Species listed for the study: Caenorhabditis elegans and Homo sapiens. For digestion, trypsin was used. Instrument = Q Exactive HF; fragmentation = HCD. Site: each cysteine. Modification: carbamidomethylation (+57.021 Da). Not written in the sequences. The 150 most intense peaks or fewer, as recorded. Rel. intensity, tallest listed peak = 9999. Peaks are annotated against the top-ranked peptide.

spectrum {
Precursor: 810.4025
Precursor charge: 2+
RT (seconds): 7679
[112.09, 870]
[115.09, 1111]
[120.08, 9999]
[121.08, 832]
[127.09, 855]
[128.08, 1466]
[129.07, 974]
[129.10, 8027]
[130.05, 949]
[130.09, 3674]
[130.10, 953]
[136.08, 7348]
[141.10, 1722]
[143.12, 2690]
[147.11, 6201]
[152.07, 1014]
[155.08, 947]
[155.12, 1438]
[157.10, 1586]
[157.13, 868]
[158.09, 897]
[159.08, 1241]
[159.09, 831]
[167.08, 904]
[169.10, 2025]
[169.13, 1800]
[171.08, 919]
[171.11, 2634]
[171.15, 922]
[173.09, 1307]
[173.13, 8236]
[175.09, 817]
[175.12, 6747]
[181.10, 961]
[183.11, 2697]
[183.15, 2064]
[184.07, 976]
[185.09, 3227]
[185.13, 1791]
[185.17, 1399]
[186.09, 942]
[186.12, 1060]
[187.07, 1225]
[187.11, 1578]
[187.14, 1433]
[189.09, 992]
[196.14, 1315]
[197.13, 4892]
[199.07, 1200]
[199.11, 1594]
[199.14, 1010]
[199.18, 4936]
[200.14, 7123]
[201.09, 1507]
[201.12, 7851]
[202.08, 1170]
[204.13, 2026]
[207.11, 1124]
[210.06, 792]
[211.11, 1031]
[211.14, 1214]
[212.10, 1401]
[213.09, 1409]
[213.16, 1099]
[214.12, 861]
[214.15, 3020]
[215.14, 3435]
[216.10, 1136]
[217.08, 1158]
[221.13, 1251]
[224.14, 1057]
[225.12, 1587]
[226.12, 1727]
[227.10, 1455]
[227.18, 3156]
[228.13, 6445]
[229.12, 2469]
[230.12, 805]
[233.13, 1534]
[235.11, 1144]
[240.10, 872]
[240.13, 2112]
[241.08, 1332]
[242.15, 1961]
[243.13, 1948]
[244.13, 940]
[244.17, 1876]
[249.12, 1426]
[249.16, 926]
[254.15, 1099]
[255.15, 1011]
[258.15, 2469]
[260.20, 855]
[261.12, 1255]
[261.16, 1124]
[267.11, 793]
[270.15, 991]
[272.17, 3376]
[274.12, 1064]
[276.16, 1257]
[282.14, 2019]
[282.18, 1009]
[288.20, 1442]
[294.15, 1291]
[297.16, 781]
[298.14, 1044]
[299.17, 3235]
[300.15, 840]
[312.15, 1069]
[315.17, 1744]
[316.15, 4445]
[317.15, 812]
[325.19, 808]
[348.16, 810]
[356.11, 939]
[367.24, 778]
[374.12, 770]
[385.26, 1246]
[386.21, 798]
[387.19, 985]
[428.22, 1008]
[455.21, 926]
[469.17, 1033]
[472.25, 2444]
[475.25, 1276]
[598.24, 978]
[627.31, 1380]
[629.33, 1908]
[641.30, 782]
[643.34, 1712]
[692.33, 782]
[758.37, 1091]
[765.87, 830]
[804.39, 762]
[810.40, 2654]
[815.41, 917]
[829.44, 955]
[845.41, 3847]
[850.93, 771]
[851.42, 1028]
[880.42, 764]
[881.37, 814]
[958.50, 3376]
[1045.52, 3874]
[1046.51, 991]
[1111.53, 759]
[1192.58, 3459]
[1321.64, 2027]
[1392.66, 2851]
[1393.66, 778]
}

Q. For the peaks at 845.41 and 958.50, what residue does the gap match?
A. Gap 113.09: leucine or isoleucine (L/I), residue mass 113.08.

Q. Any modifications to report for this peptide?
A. None to report.

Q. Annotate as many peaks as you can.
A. 112.09: Imm-R-NH3, 120.08: Imm-F, 121.08: Imm-F M+1, 158.09: y1-NH3, 175.12: y1, 200.14: a2, 211.11: b2-NH3, 228.13: b2, 255.15: y2-NH3, 272.17: y2, 282.14: b3-NH3, 298.14: int. ISD-H2O, 299.17: b3, 316.15: int. ISD, 317.15: int. ISD M+1, 348.16: int. AEF, 356.11: int. DEE-H2O, 374.12: int. DEE, 385.26: y3, 428.22: b4, 643.34: y5, 758.37: y6, 810.40: prec++, 845.41: y7, 958.50: y8, 1045.52: y9, 1192.58: y10, 1321.64: y11, 1392.66: y12, 1393.66: y12 M+1

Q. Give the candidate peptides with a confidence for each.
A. NLAEFSISDEELPR
Reliability: high

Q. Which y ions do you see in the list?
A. y1, y2, y3, y5, y6, y7, y8, y9, y10, y11 and y12.